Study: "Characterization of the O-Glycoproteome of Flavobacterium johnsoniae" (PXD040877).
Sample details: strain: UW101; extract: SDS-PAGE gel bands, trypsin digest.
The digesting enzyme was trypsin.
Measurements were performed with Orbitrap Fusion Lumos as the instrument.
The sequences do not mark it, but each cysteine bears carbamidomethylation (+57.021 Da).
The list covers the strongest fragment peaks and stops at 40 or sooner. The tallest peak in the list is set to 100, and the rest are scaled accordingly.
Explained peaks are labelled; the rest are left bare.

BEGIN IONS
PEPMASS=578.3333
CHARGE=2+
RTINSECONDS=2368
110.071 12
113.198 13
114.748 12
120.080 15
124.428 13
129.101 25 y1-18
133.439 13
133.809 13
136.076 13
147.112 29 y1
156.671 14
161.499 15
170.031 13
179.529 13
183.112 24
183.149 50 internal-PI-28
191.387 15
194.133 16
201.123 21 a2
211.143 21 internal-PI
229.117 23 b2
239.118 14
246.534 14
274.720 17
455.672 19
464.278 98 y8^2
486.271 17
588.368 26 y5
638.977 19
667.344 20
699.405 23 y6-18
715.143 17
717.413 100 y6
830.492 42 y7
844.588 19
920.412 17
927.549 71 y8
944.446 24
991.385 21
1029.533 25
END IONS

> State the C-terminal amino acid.
K (lysine).

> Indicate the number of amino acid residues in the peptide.
Peptide length = 10 residues.

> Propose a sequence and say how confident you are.
IDPIEQSILK [confident, 99%]

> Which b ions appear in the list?
b2.

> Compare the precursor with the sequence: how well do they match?
Taking 578.3346 as the calculated m/z, the error equals -2.3 ppm.

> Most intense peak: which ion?
It is y6 at m/z 717.413: the last 6 residues (EQSILK), charge 1+.

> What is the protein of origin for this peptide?
Tetratricopeptide repeat protein (Fjoh_1846, A5FIT8), residues 118 to 127.